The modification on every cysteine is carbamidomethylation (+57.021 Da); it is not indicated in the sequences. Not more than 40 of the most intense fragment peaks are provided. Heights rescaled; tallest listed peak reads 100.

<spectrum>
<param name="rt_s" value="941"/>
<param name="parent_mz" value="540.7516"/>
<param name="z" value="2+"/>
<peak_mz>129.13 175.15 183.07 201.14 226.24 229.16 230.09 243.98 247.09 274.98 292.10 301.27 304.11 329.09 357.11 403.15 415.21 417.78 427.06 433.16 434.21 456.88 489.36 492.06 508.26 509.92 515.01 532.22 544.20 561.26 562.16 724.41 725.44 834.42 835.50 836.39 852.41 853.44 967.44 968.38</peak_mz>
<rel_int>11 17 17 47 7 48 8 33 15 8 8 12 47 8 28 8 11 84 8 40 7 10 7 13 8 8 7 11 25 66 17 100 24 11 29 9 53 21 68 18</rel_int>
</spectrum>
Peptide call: IDQYQEER
Confidence: 99%
Mods: none | Monoisotopic mass: 1079.4884 Da | Error: +0.3 ppm | Intensity explained: 68% | Protein: Cyclic nucleotide-binding domain-containing protein (eshA, A0A1P8QJB3) | Residues: 192-199
Labelled peaks: y1+ = 175.15; a2+ = 201.14; b2+ = 229.16; y2+ = 304.11; a3+ = 329.09; b3+ = 357.11; y3-H2O+ = 415.21; y6++ = 427.06; y3+ = 433.16; y3+ isotope = 434.21; y4-NH3+ = 544.20; y4+ = 561.26; y4+ isotope = 562.16; y5+ = 724.41; y5+ isotope = 725.44; y6-H2O+ = 834.42; y6+ = 852.41; y6+ isotope = 853.44; y7+ = 967.44; y7+ isotope = 968.38

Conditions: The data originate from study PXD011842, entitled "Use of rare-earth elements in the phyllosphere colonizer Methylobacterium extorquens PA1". The analysed material came from Methylorubrum extorquens PA1. Sample details: strain: PA1; material: bacterial cells; setting: in planta (Arabidopsis thaliana phyllosphere). Proteins were subjected to digestion with trypsin. Instrument used: Orbitrap Fusion. Fragmentation used: HCD. Fragments were measured at unit resolution, so match them within 0.5 m/z.